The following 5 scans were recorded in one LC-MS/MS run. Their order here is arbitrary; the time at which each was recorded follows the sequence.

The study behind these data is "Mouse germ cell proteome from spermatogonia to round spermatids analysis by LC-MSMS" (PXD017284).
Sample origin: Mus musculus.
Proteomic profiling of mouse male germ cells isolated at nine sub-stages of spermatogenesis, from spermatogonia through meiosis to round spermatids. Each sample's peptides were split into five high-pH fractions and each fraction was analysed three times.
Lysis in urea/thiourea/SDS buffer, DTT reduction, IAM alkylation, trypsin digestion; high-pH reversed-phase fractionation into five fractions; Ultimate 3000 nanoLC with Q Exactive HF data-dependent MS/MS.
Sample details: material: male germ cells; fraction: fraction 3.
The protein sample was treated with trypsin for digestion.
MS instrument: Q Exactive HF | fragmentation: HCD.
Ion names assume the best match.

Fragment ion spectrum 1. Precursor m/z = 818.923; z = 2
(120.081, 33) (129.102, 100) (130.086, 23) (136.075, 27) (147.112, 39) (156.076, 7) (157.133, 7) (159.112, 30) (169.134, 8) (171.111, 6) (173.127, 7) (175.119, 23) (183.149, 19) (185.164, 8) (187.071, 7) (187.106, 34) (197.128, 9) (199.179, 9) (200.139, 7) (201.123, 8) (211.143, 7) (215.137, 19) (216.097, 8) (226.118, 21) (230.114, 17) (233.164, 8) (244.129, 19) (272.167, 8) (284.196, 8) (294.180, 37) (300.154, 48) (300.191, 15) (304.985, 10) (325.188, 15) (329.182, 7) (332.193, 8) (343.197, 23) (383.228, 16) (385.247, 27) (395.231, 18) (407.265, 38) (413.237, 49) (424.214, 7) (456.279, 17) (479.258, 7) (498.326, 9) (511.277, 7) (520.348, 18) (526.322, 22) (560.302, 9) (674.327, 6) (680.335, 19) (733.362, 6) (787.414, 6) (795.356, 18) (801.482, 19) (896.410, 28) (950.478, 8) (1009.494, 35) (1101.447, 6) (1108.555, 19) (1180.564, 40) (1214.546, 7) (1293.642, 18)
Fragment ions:
ion	m/z
y1-H2O	129.102
y1-NH3	130.086
imm. Y	136.075
y1	147.112
a2	159.112
b2	187.106
b3	300.191
LTQ-H2O internal	325.188
TQV internal	329.182
LTQ internal	343.197
b4-H2O	383.228
y3	424.214
y5	680.335
y6	795.356
y7	896.410
y8	1009.494
y9	1108.555
Putative peptide: SVLTQVLTN[Deamidated]QQNYK
P(correct): 98%
RT: 62.4 min

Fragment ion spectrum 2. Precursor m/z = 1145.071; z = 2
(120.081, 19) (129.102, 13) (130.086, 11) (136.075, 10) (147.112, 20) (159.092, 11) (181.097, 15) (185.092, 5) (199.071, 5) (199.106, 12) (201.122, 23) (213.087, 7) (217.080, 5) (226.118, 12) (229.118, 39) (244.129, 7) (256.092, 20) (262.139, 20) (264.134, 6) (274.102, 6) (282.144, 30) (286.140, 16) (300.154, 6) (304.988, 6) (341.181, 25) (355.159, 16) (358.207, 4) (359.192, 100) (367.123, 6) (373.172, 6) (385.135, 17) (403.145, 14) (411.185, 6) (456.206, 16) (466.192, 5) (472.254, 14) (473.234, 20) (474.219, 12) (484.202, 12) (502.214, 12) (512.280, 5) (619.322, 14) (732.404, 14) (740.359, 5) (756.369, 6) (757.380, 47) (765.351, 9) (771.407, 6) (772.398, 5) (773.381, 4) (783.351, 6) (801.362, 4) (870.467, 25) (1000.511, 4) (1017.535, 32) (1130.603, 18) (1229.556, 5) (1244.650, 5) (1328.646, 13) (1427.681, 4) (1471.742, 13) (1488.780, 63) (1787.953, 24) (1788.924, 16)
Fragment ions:
ion	m/z
imm. F	120.081
y1-H2O	129.102
y1-NH3	130.086
y1	147.112
PT-H2O internal	181.097
PN[Deamidated]-CO internal	185.092
SE-H2O internal	199.071
PT internal	199.106
a2	201.122
PN[Deamidated] internal	213.087
SE internal	217.080
b2	229.118
y2-H2O	244.129
EGS-H2O internal	256.092
y2	262.139
EGS internal	274.102
PTT-H2O internal	282.144
b3	286.140
PTT internal	300.154
y3-H2O	341.181
b4-H2O	355.159
y3	359.192
b4	373.172
EGSE internal	403.145
y4-NH3	456.206
PFNL internal	472.254
y4	473.234
a5	474.219
b5-H2O	484.202
b5	502.214
PFNLF internal	619.322
PFNLFI internal	732.404
y7-NH3	740.359
y7	757.380
b8-H2O	783.351
b8	801.362
y8	870.467
y9-NH3	1000.511
y9	1017.535
y11	1244.650
y13-NH3	1471.742
y13	1488.780
Putative peptide: VEGSEPTTPFNLFIGNLNPN[Deamidated]K
P(correct): 98%
RT: 83.5 min

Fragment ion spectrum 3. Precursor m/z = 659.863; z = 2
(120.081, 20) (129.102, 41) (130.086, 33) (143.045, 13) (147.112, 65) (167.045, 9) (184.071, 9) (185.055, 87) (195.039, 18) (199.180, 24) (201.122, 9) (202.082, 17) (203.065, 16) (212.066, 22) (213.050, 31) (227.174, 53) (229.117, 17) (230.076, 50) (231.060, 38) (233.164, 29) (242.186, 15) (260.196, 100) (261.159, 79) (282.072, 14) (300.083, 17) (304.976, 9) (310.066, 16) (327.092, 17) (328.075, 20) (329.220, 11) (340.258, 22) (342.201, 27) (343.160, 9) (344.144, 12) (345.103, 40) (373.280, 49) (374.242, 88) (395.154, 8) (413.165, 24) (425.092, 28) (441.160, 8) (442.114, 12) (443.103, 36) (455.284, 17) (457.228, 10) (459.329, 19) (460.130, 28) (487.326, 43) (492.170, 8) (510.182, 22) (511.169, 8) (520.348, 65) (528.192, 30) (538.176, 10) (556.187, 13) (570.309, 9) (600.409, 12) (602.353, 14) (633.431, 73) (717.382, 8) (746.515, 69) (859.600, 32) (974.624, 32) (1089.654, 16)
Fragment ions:
ion	m/z
imm. F	120.081
y1-H2O	129.102
y1-NH3	130.086
y1	147.112
LL-CO internal	199.180
DL-CO internal	201.122
a2	202.082
N[Deamidated]D-CO internal	203.065
b2-H2O	212.066
b2-NH3	213.050
LL internal	227.174
DL internal	229.117
b2	230.076
N[Deamidated]D internal	231.060
LF-CO internal	233.164
y2-H2O	242.186
y2	260.196
LF internal	261.159
b3-H2O	327.092
b3-NH3	328.075
LLL internal	340.258
DLL internal	342.201
N[Deamidated]DL internal	344.144
b3	345.103
y3	373.280
LLF internal	374.242
b4-H2O	442.114
b4-NH3	443.103
DLLL internal	455.284
N[Deamidated]DLL internal	457.228
b4	460.130
LLLF internal	487.326
y4	520.348
b5-NH3	556.187
y10++	602.353
y5	633.431
y6	746.515
y7	859.600
y8	974.624
y9	1089.654
Putative peptide: DNN[Deamidated]DLLLFILK
P(correct): 98%
RT: 86.2 min

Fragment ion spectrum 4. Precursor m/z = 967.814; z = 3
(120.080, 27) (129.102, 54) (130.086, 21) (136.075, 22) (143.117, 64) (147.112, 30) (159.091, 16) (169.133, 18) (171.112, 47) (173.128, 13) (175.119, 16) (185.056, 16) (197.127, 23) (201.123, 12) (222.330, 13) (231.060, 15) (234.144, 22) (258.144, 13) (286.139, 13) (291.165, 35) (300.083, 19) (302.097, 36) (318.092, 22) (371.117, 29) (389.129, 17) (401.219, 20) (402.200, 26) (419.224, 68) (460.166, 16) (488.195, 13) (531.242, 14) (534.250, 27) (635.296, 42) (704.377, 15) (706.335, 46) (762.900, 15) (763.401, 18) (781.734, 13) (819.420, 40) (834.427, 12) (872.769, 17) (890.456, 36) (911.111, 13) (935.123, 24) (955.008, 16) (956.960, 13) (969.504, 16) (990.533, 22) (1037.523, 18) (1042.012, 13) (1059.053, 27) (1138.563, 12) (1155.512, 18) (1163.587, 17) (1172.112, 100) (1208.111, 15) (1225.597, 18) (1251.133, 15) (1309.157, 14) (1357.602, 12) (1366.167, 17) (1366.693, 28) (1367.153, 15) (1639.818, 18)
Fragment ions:
ion	m/z
imm. F	120.080
y1-H2O	129.102
y1-NH3	130.086
a2	143.117
y1	147.112
b2	171.112
LS-CO internal	173.128
LS internal	201.123
N[Deamidated]D internal	231.060
y2	234.144
a3	258.144
b3	286.139
y3	291.165
N[Deamidated]DS-H2O internal	300.083
AN[Deamidated]D internal	302.097
N[Deamidated]DS internal	318.092
AN[Deamidated]DS internal	389.129
y4-H2O	401.219
y4-NH3	402.200
y4	419.224
b5	488.195
y5	534.250
y6	635.296
PEHALR internal	704.377
y7	706.335
y8	819.420
y25+++	872.769
y9	890.456
y26+++	911.111
y18++	955.008
y19++	990.533
y10	1037.523
b20++	1042.012
y20++	1059.053
y11	1138.563
y22-NH3++	1163.587
y22++	1172.112
y12	1225.597
y24++	1251.133
y26++	1366.167
y16	1639.818
Putative peptide: VAN[Deamidated]DSAPEHALRPGFLSTFALATDQGSK
P(correct): 98%
RT: 75.8 min

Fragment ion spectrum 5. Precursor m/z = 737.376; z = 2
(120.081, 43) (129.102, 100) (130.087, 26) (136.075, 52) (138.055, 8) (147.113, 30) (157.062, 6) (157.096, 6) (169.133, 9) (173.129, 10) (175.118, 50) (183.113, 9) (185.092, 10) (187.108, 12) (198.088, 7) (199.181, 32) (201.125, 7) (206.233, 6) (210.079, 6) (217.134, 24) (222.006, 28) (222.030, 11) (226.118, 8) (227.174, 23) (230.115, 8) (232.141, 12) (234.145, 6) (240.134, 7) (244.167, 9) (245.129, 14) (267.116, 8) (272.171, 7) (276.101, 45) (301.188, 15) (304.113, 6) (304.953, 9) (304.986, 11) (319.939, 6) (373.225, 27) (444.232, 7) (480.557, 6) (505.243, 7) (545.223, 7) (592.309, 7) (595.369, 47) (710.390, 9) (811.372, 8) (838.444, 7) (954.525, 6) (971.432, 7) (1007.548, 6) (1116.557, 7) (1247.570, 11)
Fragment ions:
ion	m/z
imm. Y	136.075
y1	175.118
a2	199.181
b2	227.174
y2	232.141
y5	595.369
y6	710.390
y7	838.444
y9	1116.557
y10	1247.570
Putative peptide: IIMYDQN[Deamidated]HLLGR
P(correct): 99%
RT: 53.0 min